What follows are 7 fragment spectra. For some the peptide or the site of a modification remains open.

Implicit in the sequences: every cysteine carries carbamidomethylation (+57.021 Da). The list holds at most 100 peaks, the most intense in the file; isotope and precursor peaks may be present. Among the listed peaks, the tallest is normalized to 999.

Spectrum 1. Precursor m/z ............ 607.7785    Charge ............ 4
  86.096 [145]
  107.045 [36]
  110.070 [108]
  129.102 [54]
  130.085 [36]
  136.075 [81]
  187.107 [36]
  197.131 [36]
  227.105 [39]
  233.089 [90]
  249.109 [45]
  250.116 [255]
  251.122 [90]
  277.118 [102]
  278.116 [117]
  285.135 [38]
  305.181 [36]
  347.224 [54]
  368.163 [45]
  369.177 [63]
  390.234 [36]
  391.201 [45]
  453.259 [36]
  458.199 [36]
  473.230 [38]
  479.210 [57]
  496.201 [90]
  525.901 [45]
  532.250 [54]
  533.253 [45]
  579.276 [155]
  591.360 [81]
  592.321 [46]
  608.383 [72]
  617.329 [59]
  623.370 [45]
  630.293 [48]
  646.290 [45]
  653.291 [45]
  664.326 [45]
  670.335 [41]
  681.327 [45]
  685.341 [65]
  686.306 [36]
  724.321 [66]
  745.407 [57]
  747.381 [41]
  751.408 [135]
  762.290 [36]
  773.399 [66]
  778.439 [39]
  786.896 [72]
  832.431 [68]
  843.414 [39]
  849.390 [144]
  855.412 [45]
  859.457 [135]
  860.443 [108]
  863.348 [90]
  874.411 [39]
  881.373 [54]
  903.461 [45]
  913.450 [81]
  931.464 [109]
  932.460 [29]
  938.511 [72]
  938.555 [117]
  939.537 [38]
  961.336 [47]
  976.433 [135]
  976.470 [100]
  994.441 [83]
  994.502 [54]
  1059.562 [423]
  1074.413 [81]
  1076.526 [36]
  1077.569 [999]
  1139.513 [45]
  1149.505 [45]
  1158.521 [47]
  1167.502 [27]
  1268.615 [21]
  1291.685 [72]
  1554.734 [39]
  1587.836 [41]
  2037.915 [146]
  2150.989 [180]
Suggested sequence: NYLTEHPEATDPRDYLQS(+79.97)AK
Reliability: medium, 65%
Not ruled out: NYLTEHPEATDPRDY(+79.97)LQSAK (very low, 20%)
The site of the modification is ambiguous.
Peak assignments (top candidate):
579.276: y9^2
646.290: y16^3
2037.915: y17
2150.989: y18
278.116: b2
391.201: b3
855.412: b7
129.102: y1-H2O
130.085: y1-NH3
1059.562: y9-H3PO4
786.896: y14-H3PO4^2
1139.513: b10-NH3
773.399: int PRDYLQ
86.096: Imm-L/I
110.070: Imm-H
136.075: Imm-Y

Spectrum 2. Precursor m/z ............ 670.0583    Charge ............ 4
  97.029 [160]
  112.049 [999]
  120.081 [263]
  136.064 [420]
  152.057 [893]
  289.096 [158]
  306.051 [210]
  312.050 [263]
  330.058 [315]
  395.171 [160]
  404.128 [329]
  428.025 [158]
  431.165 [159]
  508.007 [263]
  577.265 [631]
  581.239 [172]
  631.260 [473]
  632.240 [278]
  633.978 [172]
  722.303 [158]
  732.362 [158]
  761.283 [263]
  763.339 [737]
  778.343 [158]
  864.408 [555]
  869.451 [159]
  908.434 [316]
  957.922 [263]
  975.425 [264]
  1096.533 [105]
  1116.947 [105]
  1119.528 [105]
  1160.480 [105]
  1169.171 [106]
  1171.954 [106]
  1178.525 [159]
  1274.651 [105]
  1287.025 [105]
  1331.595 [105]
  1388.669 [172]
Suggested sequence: CQDINFPERNPQGEQTWSNNDK
Reliability: fairly high, 90%
Matched intensity: 41%
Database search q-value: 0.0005
Peak assignments:
577.265: y5
763.339: y6
864.408: y7
1178.525: y10
289.096: b2
404.128: b3
631.260: b5
778.343: b6
957.922: b16^2
975.425: y8-NH3
581.239: y10-NH3^2
761.283: b6-NH3
120.081: Imm-F

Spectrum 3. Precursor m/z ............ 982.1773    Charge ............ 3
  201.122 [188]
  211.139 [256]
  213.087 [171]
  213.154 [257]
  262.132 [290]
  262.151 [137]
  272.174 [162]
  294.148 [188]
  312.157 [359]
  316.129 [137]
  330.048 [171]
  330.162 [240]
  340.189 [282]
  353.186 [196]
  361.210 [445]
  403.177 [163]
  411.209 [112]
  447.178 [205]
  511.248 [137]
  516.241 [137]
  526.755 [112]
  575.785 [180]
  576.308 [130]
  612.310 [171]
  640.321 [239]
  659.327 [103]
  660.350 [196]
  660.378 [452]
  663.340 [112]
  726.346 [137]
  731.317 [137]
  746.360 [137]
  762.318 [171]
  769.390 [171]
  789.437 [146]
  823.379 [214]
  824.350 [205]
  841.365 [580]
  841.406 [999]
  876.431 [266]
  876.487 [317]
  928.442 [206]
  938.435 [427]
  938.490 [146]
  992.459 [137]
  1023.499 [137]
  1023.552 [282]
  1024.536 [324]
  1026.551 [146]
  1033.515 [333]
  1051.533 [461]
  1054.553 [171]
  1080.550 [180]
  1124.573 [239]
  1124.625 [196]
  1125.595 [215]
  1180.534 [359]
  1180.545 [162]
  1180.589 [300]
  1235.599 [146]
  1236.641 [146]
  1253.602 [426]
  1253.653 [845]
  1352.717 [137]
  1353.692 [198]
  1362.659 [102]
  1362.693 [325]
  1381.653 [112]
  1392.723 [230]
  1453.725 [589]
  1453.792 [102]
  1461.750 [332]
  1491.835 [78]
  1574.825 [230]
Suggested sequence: IVPPSASATNDPLEVTVETFSEWIVDK
Reliability: fairly high, 90%
Matched intensity: 27%
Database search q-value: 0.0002
Peak assignments:
361.210: y3
660.378: y5
876.431: y7
1023.499: y8
1124.573: y9
1253.602: y10
1453.725: y12
841.406: y14^2
938.490: b10
1392.723: b14
1235.599: y10-H2O
1574.825: b16-H2O
340.189: int PLE
511.248: int PPSASA

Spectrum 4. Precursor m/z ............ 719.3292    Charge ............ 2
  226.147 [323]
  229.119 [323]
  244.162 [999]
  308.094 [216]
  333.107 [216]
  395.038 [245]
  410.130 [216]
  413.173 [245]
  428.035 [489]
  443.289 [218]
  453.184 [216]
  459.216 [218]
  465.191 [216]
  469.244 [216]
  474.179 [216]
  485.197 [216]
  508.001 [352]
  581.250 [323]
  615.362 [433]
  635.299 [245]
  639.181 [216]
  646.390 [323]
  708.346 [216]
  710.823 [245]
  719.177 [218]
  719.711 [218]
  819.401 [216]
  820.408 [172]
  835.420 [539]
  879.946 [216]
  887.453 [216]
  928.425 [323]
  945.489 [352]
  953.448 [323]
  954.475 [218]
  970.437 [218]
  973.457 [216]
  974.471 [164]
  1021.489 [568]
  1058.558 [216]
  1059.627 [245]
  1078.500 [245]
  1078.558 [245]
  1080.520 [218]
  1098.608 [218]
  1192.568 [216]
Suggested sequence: MNNGWDEFSIPK
Reliability: fairly high, 90%
Matched intensity: 22%
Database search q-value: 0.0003
Peak assignments:
244.162: y2
835.420: y7
1021.489: y8
1078.500: y9
1192.568: y10
710.823: parent-NH3^2

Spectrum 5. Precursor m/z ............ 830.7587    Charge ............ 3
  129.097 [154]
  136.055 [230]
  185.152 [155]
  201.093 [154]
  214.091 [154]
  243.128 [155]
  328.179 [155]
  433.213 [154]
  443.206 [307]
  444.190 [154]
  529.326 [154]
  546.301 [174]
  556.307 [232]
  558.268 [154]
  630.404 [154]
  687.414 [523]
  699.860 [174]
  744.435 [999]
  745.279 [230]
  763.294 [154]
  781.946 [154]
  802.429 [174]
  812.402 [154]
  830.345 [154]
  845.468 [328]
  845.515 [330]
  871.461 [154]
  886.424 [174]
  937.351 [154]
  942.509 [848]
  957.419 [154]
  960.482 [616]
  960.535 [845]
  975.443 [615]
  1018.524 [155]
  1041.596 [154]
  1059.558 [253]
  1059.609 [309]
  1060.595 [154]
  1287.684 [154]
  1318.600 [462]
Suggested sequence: AEGDGEGFIVIDDLVDTGGTAVAIR
Reliability: fairly high, 90%
Matched intensity: 43%
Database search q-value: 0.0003
Peak assignments:
630.404: y6
687.414: y7
744.435: y8
845.468: y9
1059.558: y11
1287.684: y13
763.294: b8
975.443: b10
1318.600: b13
942.509: y10-H2O
745.279: b8-H2O
957.419: b10-H2O

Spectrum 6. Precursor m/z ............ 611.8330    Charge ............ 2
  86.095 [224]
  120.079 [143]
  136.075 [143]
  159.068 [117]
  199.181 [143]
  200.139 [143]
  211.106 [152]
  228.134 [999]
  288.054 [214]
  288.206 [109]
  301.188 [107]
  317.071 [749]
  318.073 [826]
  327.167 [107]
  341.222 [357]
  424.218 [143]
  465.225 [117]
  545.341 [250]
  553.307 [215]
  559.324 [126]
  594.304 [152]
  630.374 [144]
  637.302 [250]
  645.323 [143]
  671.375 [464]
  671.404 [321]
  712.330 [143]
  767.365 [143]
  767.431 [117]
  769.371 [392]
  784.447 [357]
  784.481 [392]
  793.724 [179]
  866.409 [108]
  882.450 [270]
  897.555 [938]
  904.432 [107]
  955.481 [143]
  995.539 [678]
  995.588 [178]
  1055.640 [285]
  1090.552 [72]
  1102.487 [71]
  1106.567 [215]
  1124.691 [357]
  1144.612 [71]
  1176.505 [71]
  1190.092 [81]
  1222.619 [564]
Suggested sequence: VQLLGS(+79.97)GSILR
Reliability: fairly high, 95%
Matched intensity: 46%
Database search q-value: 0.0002
Peak assignments:
288.206: y2
545.341: y5
712.330: y6
769.371: y7
882.450: y8
995.539: y9
228.134: b2
341.222: b3
671.375: y7-H3PO4
784.481: y8-H3PO4
897.555: y9-H3PO4
1106.567: y10-NH3
553.307: y10-H2O^2
211.106: b2-NH3
200.139: a2
86.095: Imm-L/I

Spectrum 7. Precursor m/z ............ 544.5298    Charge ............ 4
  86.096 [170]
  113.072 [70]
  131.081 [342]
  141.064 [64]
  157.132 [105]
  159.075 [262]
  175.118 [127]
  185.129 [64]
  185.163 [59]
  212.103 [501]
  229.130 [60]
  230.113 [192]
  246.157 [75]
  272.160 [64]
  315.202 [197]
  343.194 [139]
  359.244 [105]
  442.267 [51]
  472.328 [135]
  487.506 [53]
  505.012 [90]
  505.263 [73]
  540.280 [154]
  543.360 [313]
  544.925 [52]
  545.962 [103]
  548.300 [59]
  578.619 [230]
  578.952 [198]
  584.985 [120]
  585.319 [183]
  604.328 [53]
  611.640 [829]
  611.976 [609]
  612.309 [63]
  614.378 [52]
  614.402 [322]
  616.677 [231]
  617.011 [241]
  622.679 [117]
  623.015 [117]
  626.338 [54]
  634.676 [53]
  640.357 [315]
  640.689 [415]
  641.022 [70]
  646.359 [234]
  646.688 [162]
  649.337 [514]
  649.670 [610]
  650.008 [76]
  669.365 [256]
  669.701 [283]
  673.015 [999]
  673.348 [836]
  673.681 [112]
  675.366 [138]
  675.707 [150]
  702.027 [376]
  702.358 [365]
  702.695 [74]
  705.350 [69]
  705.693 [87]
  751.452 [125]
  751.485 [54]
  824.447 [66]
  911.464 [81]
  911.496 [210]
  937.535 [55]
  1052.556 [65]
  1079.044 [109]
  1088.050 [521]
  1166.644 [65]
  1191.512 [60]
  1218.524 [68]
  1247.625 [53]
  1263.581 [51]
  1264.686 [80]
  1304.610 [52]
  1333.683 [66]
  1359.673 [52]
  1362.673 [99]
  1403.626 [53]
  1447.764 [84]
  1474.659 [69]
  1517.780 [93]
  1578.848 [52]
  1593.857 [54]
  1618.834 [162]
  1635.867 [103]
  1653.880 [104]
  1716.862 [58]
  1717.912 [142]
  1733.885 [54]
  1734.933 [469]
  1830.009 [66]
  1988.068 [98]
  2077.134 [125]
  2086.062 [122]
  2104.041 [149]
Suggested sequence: ASAIVTNRGGRT(+79.97)CHAAIIAR
Reliability: medium, 70%
Not ruled out: ASAIVT(+79.97)NRGGRTCHAAIIAR (very low, 25%)
The site of the modification is ambiguous.
Peak assignments (top candidate):
175.118: y1
246.157: y2
359.244: y3
472.328: y4
614.402: y6
751.452: y7
911.496: y8
1362.673: y12
578.619: y15^3
611.640: y16^3
649.337: y17^3
673.015: y18^3
505.012: y18^4
2104.041: y19
1052.556: y19^2
702.027: y19^3
159.075: b2
230.113: b3
343.194: b4
442.267: b5
229.130: y2-NH3
604.328: y11-H3PO4^2
1264.686: y12-H3PO4
1635.867: y15-H3PO4
1734.933: y16-H3PO4
2086.062: y19-H2O
141.064: b2-H2O
212.103: b3-H2O
1166.644: b12-H3PO4
131.081: a2
315.202: a4
540.280: parent-NH3^4
1088.050: parent^2
157.132: int AI-CO
185.129: int AI
272.160: int SAI
86.096: Imm-L/I
505.263: y18^4 iso1
578.952: y15^3 iso1
611.976: y16^3 iso1
612.309: y16^3 iso2
649.670: y17^3 iso1
650.008: y17^3 iso2
673.348: y18^3 iso1
673.681: y18^3 iso2
702.358: y19^3 iso1
702.695: y19^3 iso2

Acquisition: Organism(s): Escherichia coli. Protease used: trypsin. Which instrument? TripleTOF 5600.